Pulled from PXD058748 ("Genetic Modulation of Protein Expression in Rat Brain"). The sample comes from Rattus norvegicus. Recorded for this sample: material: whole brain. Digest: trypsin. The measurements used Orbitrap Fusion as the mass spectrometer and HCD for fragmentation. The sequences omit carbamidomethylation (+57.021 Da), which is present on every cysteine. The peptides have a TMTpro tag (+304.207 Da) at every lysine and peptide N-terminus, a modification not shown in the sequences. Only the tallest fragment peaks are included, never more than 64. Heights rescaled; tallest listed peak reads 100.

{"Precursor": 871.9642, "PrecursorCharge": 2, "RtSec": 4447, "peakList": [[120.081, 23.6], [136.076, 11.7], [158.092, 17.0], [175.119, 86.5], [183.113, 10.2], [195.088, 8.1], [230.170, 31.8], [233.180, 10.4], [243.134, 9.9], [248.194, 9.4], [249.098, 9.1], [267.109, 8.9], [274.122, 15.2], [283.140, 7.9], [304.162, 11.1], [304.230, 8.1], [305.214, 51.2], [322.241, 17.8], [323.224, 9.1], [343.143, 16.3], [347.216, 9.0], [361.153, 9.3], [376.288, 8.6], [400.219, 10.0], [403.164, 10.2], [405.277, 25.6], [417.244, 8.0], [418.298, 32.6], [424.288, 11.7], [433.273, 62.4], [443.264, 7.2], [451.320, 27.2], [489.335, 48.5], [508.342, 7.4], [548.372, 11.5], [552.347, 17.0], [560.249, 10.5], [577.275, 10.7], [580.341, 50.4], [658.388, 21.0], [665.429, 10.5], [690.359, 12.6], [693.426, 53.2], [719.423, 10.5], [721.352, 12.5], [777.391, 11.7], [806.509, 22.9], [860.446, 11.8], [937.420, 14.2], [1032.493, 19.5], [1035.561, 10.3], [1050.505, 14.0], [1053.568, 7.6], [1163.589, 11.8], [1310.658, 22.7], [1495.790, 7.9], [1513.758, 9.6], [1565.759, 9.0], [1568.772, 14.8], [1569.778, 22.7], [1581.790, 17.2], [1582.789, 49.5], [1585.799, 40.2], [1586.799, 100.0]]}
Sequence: QFLICSICLER
P(correct): 99%
Modified residues: only the fixed ones
Molecular formula: C70[13C]7H128N18[15N]2O21S2
Cleavages seen: 10 of 10
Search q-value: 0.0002
Neutral mass: 1741.914 Da
Residues the ladder does not order: none
Peak identities:
imm(F) 120.081
y1-NH3 158.092
y1 175.119
internal-LE 243.134
internal-IC 274.122
y2 304.162
intact tag 305.214
internal-ICS-H2O 343.143
internal-ICS 361.153
y3-NH3 400.219
internal-CLE 403.164
a1 405.277
y3 417.244
b1 433.273
a2 552.347
y4-NH3 560.249
y4 577.275
b2 580.341
a3 665.429
y5 690.359
b3 693.426
y6 777.391
b4 806.509
y7 937.420
y8-H2O 1032.493
b6-H2O 1035.561
y8 1050.505
b6 1053.568
y9 1163.589
y10 1310.658